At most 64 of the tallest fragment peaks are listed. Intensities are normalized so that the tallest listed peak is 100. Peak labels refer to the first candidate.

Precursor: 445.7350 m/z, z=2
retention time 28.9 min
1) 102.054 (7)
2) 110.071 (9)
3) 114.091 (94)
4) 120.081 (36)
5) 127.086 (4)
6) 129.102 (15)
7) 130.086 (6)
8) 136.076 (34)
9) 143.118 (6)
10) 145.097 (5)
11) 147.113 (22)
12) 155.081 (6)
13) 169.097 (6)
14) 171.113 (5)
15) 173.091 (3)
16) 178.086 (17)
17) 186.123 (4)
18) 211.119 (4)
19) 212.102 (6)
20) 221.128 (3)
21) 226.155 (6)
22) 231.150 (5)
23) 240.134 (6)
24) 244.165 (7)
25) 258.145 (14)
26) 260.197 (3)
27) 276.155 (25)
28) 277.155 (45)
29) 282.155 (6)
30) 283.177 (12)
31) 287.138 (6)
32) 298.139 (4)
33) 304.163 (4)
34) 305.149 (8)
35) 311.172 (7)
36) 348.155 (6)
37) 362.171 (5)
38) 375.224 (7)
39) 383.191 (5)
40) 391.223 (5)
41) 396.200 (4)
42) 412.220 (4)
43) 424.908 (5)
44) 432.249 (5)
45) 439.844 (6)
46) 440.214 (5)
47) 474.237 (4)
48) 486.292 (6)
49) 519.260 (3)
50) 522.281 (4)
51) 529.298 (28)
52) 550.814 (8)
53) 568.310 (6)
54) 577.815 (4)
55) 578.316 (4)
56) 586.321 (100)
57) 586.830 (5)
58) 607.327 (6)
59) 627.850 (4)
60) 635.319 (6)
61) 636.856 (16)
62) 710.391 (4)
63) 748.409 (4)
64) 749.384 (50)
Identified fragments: y1 +K = 147.113, y2 +E = 276.155, y3 +V = 375.224, y4 +G = 432.249, y5 +P = 529.298, y6 +G = 586.321, y7 +Y = 749.384, b2 +(ac)-VY = 305.149, b3 +G = 362.171, y1-H2O = 129.102, y1-NH3 = 130.086, y2-H2O = 258.145, y6-H2O = 568.310, b2-H2O = 287.138, a1 = 114.091, a2 = 277.155, internal GP-CO = 127.086, internal GP = 155.081, internal GPG = 212.102, internal GPGV = 311.172, internal PGVE = 383.191, immonium E = 102.054, immonium Y = 136.076
Best candidate: (ac)-VYGPGVEK, probability 0.99
PTMs: acetylation on the N-terminus | Monoisotopic mass: 889.4545 Da | Organism: Homo sapiens

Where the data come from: The origin of the sample is Homo sapiens. Proteolysis was carried out with trypsin. Fragmented using HCD.